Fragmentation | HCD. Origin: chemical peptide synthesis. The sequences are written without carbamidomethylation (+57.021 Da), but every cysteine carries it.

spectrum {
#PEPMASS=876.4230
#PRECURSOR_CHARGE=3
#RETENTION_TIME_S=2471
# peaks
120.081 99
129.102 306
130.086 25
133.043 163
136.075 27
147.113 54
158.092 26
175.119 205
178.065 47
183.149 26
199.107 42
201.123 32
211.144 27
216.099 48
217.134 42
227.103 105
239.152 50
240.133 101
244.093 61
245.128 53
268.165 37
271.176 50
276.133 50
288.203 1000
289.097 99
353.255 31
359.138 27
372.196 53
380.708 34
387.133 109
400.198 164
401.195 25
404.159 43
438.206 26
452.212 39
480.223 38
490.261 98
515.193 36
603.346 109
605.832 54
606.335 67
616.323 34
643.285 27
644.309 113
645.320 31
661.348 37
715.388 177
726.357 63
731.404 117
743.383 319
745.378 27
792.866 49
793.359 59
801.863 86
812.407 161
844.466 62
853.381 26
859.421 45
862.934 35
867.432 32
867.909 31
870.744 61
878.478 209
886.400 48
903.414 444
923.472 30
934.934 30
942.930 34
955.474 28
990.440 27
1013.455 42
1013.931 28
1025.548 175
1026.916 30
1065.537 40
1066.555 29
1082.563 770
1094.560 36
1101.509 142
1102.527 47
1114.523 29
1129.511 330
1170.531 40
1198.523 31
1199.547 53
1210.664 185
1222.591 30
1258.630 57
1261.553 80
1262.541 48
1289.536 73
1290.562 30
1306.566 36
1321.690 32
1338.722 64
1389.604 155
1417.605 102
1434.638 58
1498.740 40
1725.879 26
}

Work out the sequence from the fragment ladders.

Given a precursor m/z of 876.4230 and a charge of 3+, the neutral mass equals 2626.247 Da.

y ions, from the C-terminus, starting at water plus a proton (19.018):
y1 175.119: +156.101 = R
y2 288.203: +113.084 = L/I
y4 490.261: +202.058 = tentatively A + M, or D + S, order unknown
y5 603.346: +113.085 = L/I
y6 731.404: +128.058 = Q
y7 878.478: +147.074 = F
y8 1025.548: +147.070 = F
y9 1082.563: +57.015 = G
y10 1210.664: +128.101 = K
y11 1338.722: +128.058 = Q
y12 1498.740: +160.018 = C(+57.02)
Spacing between the final y ion and MH+: 1128.51 = an unresolved gap

Stepping through the b ions from the N-terminus, beginning from a proton (1.007):
b2 244.093: +243.086 = tentatively D + Q, or E + N, or G + W, order unknown
b3 400.198: +156.105 = R
b5 644.309: +244.111 = tentatively F + P, or L/I + M, order unknown
b6 743.383: +99.074 = V
b7 903.414: +160.031 = C(+57.02)
b9 1129.511: +226.097 = tentatively E + P, order unknown
b10 1289.536: +160.025 = C(+57.02)
b11 1417.605: +128.069 = Q

Together the steps give <243.086>R<244.111>VC<226.097>CQKGFFQL<202.058>LR, with each open stretch written as its mass. Read L as L or I.

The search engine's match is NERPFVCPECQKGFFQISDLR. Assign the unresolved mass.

NE weighs 243.086, for the gap of 243.086.
PF weighs 244.121, for the gap of 244.111.
PE weighs 226.095, for the gap of 226.097.
SD weighs 202.059, for the gap of 202.058.
Peptide mass: 2626.242 Da (calculated).

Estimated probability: 0.99
Fragment ions: 288.203 y2+, 1082.563 y9+, 903.414 b7+, 1129.511 b9+, 743.383 b6+, 878.478 y7+, 175.119 y1+, 1210.664 y10+, 715.388 a6+, 1025.548 y8+, 400.198 b3+, 133.043 C(cam) immonium, 1389.604 a11+, 1101.509 a9+, 731.404 y6+, 644.309 b5+, 603.346 y5+, 387.133 int. CPE, 227.103 int. PE, 1417.605 b11+, 289.097 int. CQ, 120.081 F immonium, 490.261 y4+, 801.863 b13++, 1261.553 a10+, 1289.536 b10+, 606.335 y10++ iso1, 1338.722 y11+, 726.357 b6-NH3+, 870.744 precursor-NH3+++, 244.093 b2+, 793.359 b13-NH3++, 605.832 y10++, 372.196 b6++, 245.128 int. PF, 276.133 int. FQ, 271.176 y2-NH3+, 792.866 b13-H2O++, 216.099 a2+, 886.400 b7-NH3+, 217.134 int. PF-CO, 199.107 int. PE-CO, 1065.537 y9-NH3+, 1498.740 y12+, 1170.531 b19++, 452.212 b7++, 480.223 b4-NH3+, 661.348 y11-NH3++, 515.193 int. PECQ, 862.934 y14++, 942.930 y15++, 616.323 a5+, 201.123 int. IS, 1321.690 y11-NH3+, 1114.523 y18++, 643.285 int. PECQK, 158.092 y1-NH3+